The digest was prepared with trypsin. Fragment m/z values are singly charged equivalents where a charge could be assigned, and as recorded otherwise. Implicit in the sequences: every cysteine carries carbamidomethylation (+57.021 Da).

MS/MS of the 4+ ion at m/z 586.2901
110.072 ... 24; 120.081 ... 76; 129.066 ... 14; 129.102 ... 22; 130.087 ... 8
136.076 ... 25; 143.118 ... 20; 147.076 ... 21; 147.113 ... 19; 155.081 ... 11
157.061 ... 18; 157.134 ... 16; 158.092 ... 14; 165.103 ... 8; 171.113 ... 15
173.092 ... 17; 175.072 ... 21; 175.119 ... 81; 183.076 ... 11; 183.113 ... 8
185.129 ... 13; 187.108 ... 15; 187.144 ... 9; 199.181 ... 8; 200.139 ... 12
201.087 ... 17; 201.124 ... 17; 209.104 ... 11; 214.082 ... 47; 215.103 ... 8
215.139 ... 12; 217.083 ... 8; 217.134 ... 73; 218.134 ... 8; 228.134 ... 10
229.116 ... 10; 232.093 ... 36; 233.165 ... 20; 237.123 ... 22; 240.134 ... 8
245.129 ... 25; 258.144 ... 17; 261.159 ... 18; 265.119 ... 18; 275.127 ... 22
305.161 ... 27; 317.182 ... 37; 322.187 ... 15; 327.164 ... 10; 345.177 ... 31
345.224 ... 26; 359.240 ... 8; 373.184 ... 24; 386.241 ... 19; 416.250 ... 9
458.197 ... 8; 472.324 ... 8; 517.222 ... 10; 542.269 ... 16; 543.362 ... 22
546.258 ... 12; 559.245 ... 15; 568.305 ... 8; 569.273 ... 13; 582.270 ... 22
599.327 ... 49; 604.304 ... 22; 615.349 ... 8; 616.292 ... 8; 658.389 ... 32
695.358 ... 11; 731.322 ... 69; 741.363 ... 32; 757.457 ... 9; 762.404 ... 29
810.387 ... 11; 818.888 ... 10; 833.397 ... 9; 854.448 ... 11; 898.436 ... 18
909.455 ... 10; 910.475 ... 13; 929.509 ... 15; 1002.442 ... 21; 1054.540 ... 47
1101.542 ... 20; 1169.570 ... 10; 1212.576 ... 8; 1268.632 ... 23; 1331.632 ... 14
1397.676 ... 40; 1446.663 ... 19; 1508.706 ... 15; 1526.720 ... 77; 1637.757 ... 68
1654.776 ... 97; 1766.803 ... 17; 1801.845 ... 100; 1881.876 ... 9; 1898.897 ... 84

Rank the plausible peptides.
SSGLVPFQEEVDRPSDSHSLR
Certainty: almost certain, 99%

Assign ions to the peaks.
imm. H = 110.072, imm. F = 120.081, int. GL-CO = 143.118, a2 = 147.076, b2-H2O = 157.061, y1-NH3 = 158.092, int. GL = 171.113, b2 = 175.072, y1 = 175.119, int. SL-H2O = 183.113, int. VD-CO = 187.108, int. SL = 201.124, b3-H2O = 214.082, int. VD = 215.103, int. PF-CO = 217.134, int. EV = 229.116, b3 = 232.093, int. SGL-H2O = 240.134, int. PF = 245.129, int. SGL = 258.144, a4 = 317.182, b4-H2O = 327.164, b4 = 345.177, int. PFQ = 373.184, y5 = 599.327, y14-H2O++ = 818.888, y8 = 898.436, y9 = 1054.540, y10 = 1169.570, y11 = 1268.632, y12 = 1397.676, y13-H2O = 1508.706, y13 = 1526.720, y14-NH3 = 1637.757, y14 = 1654.776, y15 = 1801.845, y16-NH3 = 1881.876, y16 = 1898.897